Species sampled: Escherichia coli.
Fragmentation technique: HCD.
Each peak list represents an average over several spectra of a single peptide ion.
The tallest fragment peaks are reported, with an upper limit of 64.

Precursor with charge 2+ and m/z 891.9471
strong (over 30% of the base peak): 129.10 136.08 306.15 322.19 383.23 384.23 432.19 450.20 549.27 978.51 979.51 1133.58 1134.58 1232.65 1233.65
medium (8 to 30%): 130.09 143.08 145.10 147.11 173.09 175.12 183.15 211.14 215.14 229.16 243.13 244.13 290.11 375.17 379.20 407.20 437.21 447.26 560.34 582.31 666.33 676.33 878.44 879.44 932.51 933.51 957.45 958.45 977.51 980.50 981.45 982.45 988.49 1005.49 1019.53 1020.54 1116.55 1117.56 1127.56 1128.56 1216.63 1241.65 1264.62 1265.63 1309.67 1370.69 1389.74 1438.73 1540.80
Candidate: VY[Nitro]SGVVNSGDTVLNSVK
Chance of being right: 90%
Mods: nitration on Y2
Elemental formula: C75H123N21O29
Share of listed intensity explained: 28%
Bonds covered: 7 of 16
From protein: Elongation factor G (fusA, P0A6M8)
Taxon: Escherichia coli
Stretches of unproven order: V1-V5, G9-V12, N14-V16
Explained peaks:
  129.10 y1-H2O
  130.09 y1-NH3
  136.08 imm Y
  147.11 y1
  229.16 y2-NH3
  244.13 internal-SGV
  290.11 b2-H2O
  447.26 y4
  560.34 y5
  932.51 y9
  933.51 y9 iso1
  1019.53 y10
  1020.54 y10 iso1
  1116.55 y11-NH3
  1117.56 y11-NH3 iso1
  1133.58 y11
  1232.65 y12